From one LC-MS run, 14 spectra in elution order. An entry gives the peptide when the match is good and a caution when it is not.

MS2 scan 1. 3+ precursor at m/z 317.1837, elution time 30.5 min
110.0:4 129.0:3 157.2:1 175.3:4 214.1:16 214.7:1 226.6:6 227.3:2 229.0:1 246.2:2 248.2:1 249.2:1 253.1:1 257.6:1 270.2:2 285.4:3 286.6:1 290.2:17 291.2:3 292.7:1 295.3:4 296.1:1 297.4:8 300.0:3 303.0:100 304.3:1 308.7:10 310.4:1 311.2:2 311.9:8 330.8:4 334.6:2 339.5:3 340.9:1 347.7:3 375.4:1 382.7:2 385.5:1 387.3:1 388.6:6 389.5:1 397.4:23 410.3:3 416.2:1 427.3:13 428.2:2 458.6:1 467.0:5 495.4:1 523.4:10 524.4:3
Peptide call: (+43.01)-LRPLHDR [likely, 80%]; else anything else [long shot, 20%]
Matched peaks:
- 175.3: y1
- 214.1: y3^2
- 290.2: y2
- 295.3: b2-18
- 330.8: b5^2
- 397.4: y6^2
- 410.3: b3
- 427.3: y3
- 428.2: y3 isotope
- 523.4: b4
- 524.4: b4 isotope

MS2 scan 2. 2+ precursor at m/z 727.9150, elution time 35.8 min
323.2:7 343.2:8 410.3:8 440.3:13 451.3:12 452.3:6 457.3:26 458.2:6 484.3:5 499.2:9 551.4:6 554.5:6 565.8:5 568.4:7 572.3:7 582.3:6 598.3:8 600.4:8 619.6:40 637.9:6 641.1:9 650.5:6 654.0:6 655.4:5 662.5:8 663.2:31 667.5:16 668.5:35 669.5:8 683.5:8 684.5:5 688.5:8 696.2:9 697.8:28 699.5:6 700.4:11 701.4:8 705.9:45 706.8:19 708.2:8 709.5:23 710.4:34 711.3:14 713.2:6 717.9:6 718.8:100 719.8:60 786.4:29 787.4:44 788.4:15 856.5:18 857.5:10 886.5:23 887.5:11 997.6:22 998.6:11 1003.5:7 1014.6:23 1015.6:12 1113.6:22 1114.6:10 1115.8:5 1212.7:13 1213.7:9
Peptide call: KLVVQVSQDNPAR selected as M+1 [near certain, 99%]
Intensity explained: 46%
Backbone bonds with an ion: 10 of 12
Source protein: Uncharacterized protein (BAE27_10560, A0A1E7YLE7)
Matched peaks:
- 323.2: b3-18
- 343.2: y3
- 440.3: b4 or y4-17
- 457.3: y4
- 458.2: y4 isotope
- 551.4: b5-17
- 568.4: b5
- 572.3: y5
- 650.5: b6-17
- 663.2: y12^2
- 667.5: b6
- 700.4: y6
- 718.8: precursor-18^2
- 787.4: y7
- 788.4: y7 isotope
- 886.5: y8
- 887.5: y8 isotope
- 997.6: b9
- 998.6: b9 isotope
- 1014.6: y9
- 1015.6: y9 isotope
- 1113.6: y10
- 1114.6: y10 isotope
- 1212.7: y11
- 1213.7: y11 isotope

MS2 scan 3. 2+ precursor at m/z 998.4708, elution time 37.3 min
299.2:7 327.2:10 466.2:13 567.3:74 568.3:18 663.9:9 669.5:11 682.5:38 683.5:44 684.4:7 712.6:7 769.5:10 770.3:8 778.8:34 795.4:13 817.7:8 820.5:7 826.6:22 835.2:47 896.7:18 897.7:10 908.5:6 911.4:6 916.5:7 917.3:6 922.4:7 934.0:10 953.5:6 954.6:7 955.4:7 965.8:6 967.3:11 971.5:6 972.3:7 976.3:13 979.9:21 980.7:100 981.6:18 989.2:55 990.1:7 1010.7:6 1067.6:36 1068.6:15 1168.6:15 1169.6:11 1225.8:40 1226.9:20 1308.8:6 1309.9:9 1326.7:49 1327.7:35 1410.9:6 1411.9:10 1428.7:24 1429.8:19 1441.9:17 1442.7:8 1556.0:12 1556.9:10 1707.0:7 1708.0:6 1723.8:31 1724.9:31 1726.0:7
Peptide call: YYINDTGTGNTLDTGHPR selected as M+1 [near certain, 99%]
Intensity explained: 67%
Backbone bonds with an ion: 15 of 17
Source protein: Glycogen debranching enzyme GlgX (BAE27_09230, A0A1E7YMB0)
Matched peaks:
- 299.2: a2
- 327.2: b2
- 466.2: y4
- 567.3: y5
- 568.3: y5 isotope
- 663.9: y13^2
- 669.5: b5
- 682.5: y6
- 712.6: y14-18^2
- 769.5: y15-18^2
- 778.8: y15^2
- 795.4: y7
- 835.2: y16^2
- 896.7: y8
- 897.7: y8 isotope
- 911.4: b8-17
- 916.5: y17^2
- 989.2: precursor-18^2
- 1010.7: y9
- 1067.6: y10
- 1068.6: y10 isotope
- 1168.6: y11
- 1169.6: y11 isotope
- 1225.8: y12
- 1226.9: y12 isotope
- 1308.8: y13-18
- 1326.7: y13
- 1327.7: y13 isotope
- 1428.7: b13
- 1429.8: b13 isotope
- 1441.9: y14
- 1442.7: y14 isotope
- 1556.0: y15
- 1556.9: y15 isotope
- 1723.8: b16
- 1724.9: b16 isotope

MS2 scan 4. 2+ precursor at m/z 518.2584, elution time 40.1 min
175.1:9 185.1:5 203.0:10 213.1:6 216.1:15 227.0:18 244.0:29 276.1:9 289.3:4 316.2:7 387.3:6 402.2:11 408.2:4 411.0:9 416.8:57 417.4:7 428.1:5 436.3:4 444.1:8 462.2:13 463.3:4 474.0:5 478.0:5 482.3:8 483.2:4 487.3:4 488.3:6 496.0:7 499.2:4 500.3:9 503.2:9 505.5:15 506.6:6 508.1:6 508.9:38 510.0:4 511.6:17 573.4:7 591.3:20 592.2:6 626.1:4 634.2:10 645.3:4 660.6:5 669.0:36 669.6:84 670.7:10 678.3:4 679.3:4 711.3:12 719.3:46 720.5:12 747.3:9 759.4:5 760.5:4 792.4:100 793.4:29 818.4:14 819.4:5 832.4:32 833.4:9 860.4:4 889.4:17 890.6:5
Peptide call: AMIQEWTR selected as M+1 [very likely, 90%]
Intensity explained: 33%
Backbone bonds with an ion: 7 of 7
Source protein: Alpha-glucan phosphorylase (BAE27_13410, A0A1E7YJX5)
Matched peaks:
- 175.1: y1 or a2
- 185.1: b2-18
- 203.0: b2
- 276.1: y2
- 316.2: b3
- 416.8: y6^2
- 462.2: y3
- 463.3: y3 isotope
- 482.3: y7^2
- 508.9: precursor-18^2
- 591.3: y4
- 592.2: y4 isotope
- 719.3: y5
- 720.5: y5 isotope
- 759.4: b6
- 832.4: y6
- 833.4: y6 isotope
- 860.4: b7

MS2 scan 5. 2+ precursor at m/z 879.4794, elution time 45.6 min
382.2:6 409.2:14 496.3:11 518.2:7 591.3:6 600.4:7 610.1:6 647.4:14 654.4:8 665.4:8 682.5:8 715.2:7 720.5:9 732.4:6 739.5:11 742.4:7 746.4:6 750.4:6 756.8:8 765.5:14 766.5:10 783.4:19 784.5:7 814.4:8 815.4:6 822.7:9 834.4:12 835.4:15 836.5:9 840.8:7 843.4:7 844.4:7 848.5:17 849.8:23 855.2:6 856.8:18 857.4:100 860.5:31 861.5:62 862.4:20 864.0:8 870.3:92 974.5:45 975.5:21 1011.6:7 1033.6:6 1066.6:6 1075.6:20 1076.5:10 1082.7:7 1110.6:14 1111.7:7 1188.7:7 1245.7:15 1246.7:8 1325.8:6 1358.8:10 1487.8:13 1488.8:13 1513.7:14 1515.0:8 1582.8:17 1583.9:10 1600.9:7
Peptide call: IRELGLTPMVSQGAER selected as M+1 [near certain, 99%]
Intensity explained: 48%
Backbone bonds with an ion: 11 of 15
Source protein: 3-deoxy-7-phosphoheptulonate synthase (BAE27_06605, A0A1E7YZJ6)
Matched peaks:
- 382.2: b3-17
- 647.4: y6
- 654.4: a6
- 665.4: b6-17
- 682.5: b6
- 746.4: y7
- 765.5: b7-18
- 783.4: b7
- 784.5: b7 isotope
- 822.7: y15^2
- 860.5: y8-17
- 870.3: precursor-18^2
- 974.5: y9
- 975.5: y9 isotope
- 1011.6: b9
- 1075.6: y10
- 1076.5: y10 isotope
- 1082.7: a10
- 1110.6: b10
- 1111.7: b10 isotope
- 1188.7: y11
- 1245.7: y12
- 1246.7: y12 isotope
- 1325.8: b12
- 1358.8: y13
- 1487.8: y14
- 1488.8: y14 isotope
- 1582.8: b15
- 1583.9: b15 isotope

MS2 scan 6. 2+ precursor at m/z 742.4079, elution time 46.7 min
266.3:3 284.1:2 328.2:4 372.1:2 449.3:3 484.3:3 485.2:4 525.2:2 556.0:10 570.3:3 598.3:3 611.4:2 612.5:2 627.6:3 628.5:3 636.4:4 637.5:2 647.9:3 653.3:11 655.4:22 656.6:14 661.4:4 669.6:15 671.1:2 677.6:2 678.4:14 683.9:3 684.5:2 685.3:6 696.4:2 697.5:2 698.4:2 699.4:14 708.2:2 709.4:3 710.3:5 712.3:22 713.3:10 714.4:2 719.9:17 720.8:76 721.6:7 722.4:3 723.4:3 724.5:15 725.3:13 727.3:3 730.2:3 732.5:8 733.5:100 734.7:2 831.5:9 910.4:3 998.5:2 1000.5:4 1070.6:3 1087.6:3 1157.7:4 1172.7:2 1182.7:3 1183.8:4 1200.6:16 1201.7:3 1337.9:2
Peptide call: (+43.01)-ALGRPDYLASLHK [very likely, 85%]; else anything else [long shot, 15%]
Intensity explained: 34%
Backbone bonds with an ion: 5 of 12
Source protein: superoxide dismutase (BAE27_00465, A0A1E7YR88)
Matched peaks:
- 266.3: y2-18
- 284.1: y2
- 484.3: y4
- 636.4: b6-17
- 653.3: b6
- 669.6: b12^2
- 733.5: precursor-18^2
- 831.5: y7
- 1000.5: b9
- 1070.6: b10-17
- 1087.6: b10
- 1200.6: b11
- 1201.7: b11 isotope

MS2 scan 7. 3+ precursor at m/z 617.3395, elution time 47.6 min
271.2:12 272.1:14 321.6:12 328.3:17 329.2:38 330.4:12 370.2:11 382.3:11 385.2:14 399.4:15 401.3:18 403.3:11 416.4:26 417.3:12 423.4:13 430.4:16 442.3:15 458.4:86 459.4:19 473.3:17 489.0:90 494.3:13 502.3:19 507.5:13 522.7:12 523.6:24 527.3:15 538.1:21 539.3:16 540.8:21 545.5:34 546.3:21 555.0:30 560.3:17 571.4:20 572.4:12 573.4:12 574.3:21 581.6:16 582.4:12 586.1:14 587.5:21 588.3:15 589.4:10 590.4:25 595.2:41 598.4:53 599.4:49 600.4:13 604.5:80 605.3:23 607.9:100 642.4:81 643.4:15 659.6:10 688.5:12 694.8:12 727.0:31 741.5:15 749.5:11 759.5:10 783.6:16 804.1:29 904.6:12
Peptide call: YRKPISEAYVPDLAAR selected as M+1 [toss-up, 55%]; else anything else [toss-up, 45%]
Matched peaks:
- 430.4: y4
- 545.5: y5 or b4
- 555.0: b9^2
- 604.5: b10^2
- 642.4: y6
- 643.4: y6 isotope
- 741.5: y7
- 904.6: y8

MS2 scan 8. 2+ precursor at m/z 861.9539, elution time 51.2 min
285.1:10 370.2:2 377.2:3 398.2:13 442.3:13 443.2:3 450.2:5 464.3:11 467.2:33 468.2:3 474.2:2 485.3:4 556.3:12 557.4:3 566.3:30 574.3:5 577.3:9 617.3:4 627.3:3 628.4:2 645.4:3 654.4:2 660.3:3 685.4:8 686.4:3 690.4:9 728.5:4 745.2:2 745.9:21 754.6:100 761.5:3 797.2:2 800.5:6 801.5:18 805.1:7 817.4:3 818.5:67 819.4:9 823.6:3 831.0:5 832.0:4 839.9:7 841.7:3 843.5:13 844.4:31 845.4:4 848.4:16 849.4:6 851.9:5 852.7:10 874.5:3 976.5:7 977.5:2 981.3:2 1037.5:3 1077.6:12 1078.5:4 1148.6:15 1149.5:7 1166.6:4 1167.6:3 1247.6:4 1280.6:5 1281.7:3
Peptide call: ITPYVATQYENPLGR selected as M+1 [near certain, 99%]
Intensity explained: 41%
Backbone bonds with an ion: 9 of 14
Source protein: Pilus assembly protein PilP (BAE27_14555, A0A1E7YJC8)
Matched peaks:
- 442.3: y4
- 443.2: y4 isotope
- 556.3: y5 or b5-18
- 574.3: b5
- 617.3: a6
- 627.3: b6-18
- 645.4: b6
- 685.4: y6
- 686.4: y6 isotope
- 728.5: b7-18
- 754.6: y13^2
- 848.4: y7
- 849.4: y7 isotope
- 852.7: precursor-18^2
- 874.5: b8
- 976.5: y8
- 977.5: y8 isotope
- 1037.5: b9
- 1077.6: y9
- 1078.5: y9 isotope
- 1148.6: y10
- 1166.6: b10
- 1167.6: b10 isotope
- 1247.6: y11
- 1280.6: b11
- 1281.7: b11 isotope

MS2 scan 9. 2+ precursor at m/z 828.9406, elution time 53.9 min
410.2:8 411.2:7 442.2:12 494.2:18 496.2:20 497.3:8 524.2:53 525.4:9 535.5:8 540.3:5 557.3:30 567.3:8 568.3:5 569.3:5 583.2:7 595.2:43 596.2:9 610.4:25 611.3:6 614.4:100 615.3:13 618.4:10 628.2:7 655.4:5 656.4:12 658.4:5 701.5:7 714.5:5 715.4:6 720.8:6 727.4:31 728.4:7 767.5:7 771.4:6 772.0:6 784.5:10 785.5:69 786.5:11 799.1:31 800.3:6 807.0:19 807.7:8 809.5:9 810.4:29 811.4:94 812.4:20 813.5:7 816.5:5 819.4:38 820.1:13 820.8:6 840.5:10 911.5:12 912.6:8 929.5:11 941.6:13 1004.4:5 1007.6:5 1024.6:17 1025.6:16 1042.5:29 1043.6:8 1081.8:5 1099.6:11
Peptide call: TNAADELTLIGPGVER selected as M+1 [very likely, 90%]
Intensity explained: 35%
Backbone bonds with an ion: 5 of 15
Source protein: PAS domain S-box protein (BAE27_08990, A0A1E7YS55)
Matched peaks:
- 442.2: y4-18
- 540.3: y5-17
- 557.3: y5
- 614.4: y6
- 615.3: y6 isotope
- 715.4: b7
- 727.4: y7
- 728.4: y7 isotope
- 816.5: b8
- 819.4: precursor-18^2
- 840.5: y8
- 911.5: b9-18
- 912.6: b9-18 isotope
- 929.5: b9
- 941.6: y9
- 1024.6: b10-18
- 1042.5: b10
- 1043.6: b10 isotope
- 1099.6: b11

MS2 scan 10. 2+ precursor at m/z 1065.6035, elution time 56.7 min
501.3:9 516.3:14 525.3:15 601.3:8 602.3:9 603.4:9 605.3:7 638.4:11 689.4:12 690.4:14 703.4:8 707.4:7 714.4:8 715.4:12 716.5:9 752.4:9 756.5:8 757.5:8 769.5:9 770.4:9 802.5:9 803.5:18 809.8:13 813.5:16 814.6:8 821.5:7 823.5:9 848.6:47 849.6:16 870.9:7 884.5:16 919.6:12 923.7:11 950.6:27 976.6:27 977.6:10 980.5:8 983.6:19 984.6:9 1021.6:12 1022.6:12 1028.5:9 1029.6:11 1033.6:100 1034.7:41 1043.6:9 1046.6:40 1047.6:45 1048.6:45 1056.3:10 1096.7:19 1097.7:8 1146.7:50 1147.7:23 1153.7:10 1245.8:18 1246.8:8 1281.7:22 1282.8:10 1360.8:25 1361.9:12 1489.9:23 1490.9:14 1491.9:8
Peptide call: AVIVEKEDVLGGAPIISGYAK selected as M+1 [near certain, 99%]
Intensity explained: 58%
Backbone bonds with an ion: 13 of 20
Matched peaks:
- 525.3: y5
- 638.4: y6
- 769.5: b7
- 809.8: y16^2
- 848.6: y8
- 849.6: y8 isotope
- 884.5: b8
- 919.6: y9
- 923.7: y18^2
- 976.6: y10
- 977.6: y10 isotope
- 980.5: y19^2
- 983.6: b9
- 984.6: b9 isotope
- 1033.6: y11
- 1034.7: y11 isotope
- 1056.3: precursor-18^2
- 1096.7: b10
- 1097.7: b10 isotope
- 1146.7: y12
- 1147.7: y12 isotope
- 1153.7: b11
- 1245.8: y13
- 1246.8: y13 isotope
- 1281.7: b13
- 1282.8: b13 isotope
- 1360.8: y14
- 1361.9: y14 isotope
- 1489.9: y15
- 1490.9: y15 isotope
- 1491.9: b15

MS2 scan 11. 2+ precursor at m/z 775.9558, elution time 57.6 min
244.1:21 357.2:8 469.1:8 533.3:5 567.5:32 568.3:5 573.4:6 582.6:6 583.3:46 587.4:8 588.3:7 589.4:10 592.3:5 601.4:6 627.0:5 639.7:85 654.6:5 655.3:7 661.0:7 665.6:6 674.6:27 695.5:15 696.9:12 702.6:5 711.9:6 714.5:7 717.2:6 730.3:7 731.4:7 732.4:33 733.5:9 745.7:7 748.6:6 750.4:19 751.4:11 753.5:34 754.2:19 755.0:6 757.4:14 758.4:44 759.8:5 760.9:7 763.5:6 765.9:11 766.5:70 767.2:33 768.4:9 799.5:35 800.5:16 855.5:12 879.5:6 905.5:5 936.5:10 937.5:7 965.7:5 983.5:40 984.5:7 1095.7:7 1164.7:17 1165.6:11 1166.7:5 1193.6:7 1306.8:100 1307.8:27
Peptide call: AQALASELAQPLIPK selected as M+1 [near certain, 99%]
Intensity explained: 28%
Backbone bonds with an ion: 6 of 14
Source protein: FAD-linked oxidase (BAE27_12315, A0A1E7YK78)
Matched peaks:
- 244.1: y2
- 357.2: y3
- 567.5: y5
- 568.3: y5 isotope
- 695.5: y6
- 855.5: b9
- 879.5: y8
- 965.7: b10-18
- 983.5: b10
- 984.5: b10 isotope
- 1095.7: y10
- 1193.6: b12
- 1306.8: b13
- 1307.8: b13 isotope

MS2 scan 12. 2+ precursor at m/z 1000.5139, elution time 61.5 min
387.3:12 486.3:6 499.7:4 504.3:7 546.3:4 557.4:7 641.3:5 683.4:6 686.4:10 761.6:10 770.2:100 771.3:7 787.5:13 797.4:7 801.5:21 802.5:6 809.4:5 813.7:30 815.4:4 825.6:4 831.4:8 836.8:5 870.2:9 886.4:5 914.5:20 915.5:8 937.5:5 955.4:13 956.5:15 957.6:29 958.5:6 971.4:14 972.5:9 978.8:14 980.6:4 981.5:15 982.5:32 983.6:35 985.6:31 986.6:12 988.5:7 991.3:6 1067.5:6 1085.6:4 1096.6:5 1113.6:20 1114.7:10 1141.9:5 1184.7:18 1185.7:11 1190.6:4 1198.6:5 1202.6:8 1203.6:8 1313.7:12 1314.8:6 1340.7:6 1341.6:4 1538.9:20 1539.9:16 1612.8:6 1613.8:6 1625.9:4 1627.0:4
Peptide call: EMLSPQEAQALDEAVIVR selected as M+1 [near certain, 99%]
Intensity explained: 60%
Backbone bonds with an ion: 12 of 17
Matched peaks:
- 387.3: y3
- 486.3: y4
- 557.4: y5
- 686.4: b6 or y6
- 770.2: y14^2
- 787.5: a7
- 797.4: b7-18
- 801.5: y7
- 802.5: y7 isotope
- 813.7: y15^2
- 815.4: b7
- 870.2: y16^2
- 886.4: b8
- 914.5: y8
- 915.5: y8 isotope
- 985.6: y9
- 986.6: y9 isotope
- 1067.5: b10-18
- 1085.6: b10
- 1096.6: y10-17
- 1113.6: y10
- 1114.7: y10 isotope
- 1184.7: y11
- 1185.7: y11 isotope
- 1198.6: b11
- 1313.7: y12
- 1314.8: y12 isotope
- 1538.9: y14
- 1539.9: y14 isotope
- 1612.8: b15
- 1613.8: b15 isotope
- 1625.9: y15
- 1627.0: y15 isotope

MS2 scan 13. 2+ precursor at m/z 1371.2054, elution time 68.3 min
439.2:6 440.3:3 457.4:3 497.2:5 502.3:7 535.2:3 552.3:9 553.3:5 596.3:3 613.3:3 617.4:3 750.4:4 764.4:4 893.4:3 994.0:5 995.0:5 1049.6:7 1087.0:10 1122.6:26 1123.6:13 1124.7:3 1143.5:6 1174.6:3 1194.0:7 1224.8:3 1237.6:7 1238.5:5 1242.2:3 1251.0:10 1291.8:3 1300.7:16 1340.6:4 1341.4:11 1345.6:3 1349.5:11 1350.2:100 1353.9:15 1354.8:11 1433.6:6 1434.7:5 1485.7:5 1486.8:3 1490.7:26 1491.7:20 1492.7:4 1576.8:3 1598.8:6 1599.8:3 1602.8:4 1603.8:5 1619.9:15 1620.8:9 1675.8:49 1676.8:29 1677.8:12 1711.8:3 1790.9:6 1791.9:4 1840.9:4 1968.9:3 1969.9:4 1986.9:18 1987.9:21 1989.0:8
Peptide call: (+43.01)-VVNTLGQPVDGKGPVDTQEFDILEK [very likely, 85%]; else anything else [long shot, 15%]
Intensity explained: 55%
Backbone bonds with an ion: 15 of 24
Source protein: ATP synthase subunit alpha (atpA, A0A1E7YX58)
Matched peaks:
- 439.2: b4-18
- 457.4: b4
- 502.3: y4
- 552.3: b5-18
- 617.4: y5
- 764.4: y6
- 893.4: y7
- 994.0: y18^2
- 1049.6: b10-17
- 1087.0: y20^2
- 1122.6: y9
- 1123.6: b11
- 1124.7: b11 isotope
- 1237.6: y10
- 1238.5: y10 isotope
- 1251.0: y23^2
- 1433.6: y12
- 1434.7: y12 isotope
- 1490.7: y13
- 1491.7: y13 isotope
- 1602.8: b16-17
- 1603.8: b16-17 isotope
- 1619.9: b16
- 1620.8: b16 isotope
- 1675.8: y15
- 1676.8: y15 isotope
- 1790.9: y16
- 1791.9: y16 isotope
- 1968.9: y18-18
- 1986.9: y18
- 1987.9: y18 isotope

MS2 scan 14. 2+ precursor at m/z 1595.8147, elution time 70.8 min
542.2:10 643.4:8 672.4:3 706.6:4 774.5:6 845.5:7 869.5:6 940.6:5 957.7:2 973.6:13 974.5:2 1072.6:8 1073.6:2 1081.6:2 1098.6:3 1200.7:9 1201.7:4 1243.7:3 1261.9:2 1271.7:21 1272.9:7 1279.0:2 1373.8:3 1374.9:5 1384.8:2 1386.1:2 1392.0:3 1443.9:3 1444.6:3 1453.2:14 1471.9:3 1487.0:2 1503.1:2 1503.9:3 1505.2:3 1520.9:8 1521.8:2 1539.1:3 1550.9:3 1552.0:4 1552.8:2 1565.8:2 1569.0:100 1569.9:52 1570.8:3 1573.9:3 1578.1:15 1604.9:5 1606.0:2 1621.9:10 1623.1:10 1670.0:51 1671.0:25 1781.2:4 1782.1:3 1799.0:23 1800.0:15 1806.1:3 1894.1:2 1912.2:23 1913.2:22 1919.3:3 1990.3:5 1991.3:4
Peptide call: NGNPNLLYAGTYLETPSLAQVQAMTPAQAR selected as M+1 [near certain, 99%]
Intensity explained: 85%
Backbone bonds with an ion: 15 of 29
Source protein: Pilus assembly protein FimV (BAE27_00580, A0A1E7YR21)
Matched peaks:
- 542.2: y5
- 643.4: y6
- 706.6: b7-17
- 774.5: y7
- 845.5: y8
- 869.5: b8-17
- 940.6: b9-17
- 973.6: y9
- 974.5: y9 isotope
- 1072.6: y10
- 1073.6: y10 isotope
- 1098.6: b11-17
- 1200.7: y11
- 1201.7: y11 isotope
- 1271.7: y12
- 1373.8: b13-18
- 1374.9: b13-17
- 1384.8: y13
- 1453.2: y27^2
- 1471.9: y14
- 1503.9: b14-17
- 1520.9: b14
- 1521.8: b14 isotope
- 1550.9: y15-18
- 1569.0: y15
- 1569.9: y15 isotope
- 1604.9: b15-17
- 1606.0: b15-17 isotope
- 1621.9: b15
- 1623.1: b15 isotope
- 1670.0: y16
- 1671.0: y16 isotope
- 1799.0: y17
- 1800.0: y17 isotope
- 1806.1: b17
- 1894.1: y18-18
- 1912.2: y18
- 1913.2: y18 isotope

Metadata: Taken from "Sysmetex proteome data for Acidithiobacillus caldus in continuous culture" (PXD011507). Source species: Acidithiobacillus caldus. Reference proteome of the acidophilic sulfur-oxidising bacterium Acidithiobacillus caldus grown axenically in continuous culture, part of a biomining project studying planktonic and biofilm cells of single and mixed acidophile cultures on chalcopyrite. Sample conditions: strain: DSM 8584; genome: GCF_000175575.2; setting: axenic continuous culture, 38 °C; medium: Mackintosh basal salt medium with 5 mM potassium tetrathionate, pH 2.0. Proteins were proteolysed with trypsin. Setup: LTQ Orbitrap Elite, CID. MS2 resolution: low (0.5 m/z tolerance).